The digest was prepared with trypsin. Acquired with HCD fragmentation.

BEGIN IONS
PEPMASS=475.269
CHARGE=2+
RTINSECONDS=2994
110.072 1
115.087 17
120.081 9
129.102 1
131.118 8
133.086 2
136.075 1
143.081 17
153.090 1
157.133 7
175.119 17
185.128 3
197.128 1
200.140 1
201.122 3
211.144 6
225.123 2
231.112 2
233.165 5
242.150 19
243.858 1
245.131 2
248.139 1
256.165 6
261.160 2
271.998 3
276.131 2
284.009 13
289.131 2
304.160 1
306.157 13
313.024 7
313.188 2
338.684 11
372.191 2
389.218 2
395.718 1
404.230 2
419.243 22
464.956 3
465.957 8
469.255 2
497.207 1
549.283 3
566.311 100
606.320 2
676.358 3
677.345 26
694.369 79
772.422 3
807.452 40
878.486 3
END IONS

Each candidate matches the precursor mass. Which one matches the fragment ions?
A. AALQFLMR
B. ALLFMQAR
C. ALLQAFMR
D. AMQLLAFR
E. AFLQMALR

Select A (AALQFLMR). A count of matched b and y ions gives 10 for A, 3 for B, 4 for C, 2 for D and 2 for E.

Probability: 99%
Peaks accounted for:
mz,ion
175.119,y1
306.157,y2
419.243,y3
566.311,y4
694.369,y5
807.452,y6
404.230,y6++
878.486,y7
143.081,b2
256.165,b3
289.131,y2-NH3
549.283,y4-NH3
677.345,y5-NH3
395.718,y6-NH3++
115.087,a2
157.133,internal-AL-CO
185.128,internal-AL
233.165,internal-FL-CO
242.150,internal-LQ
245.131,internal-LM
248.139,internal-QF-CO
261.160,internal-FL
276.131,internal-QF
313.188,internal-ALQ
389.218,internal-LQF
120.081,immonium F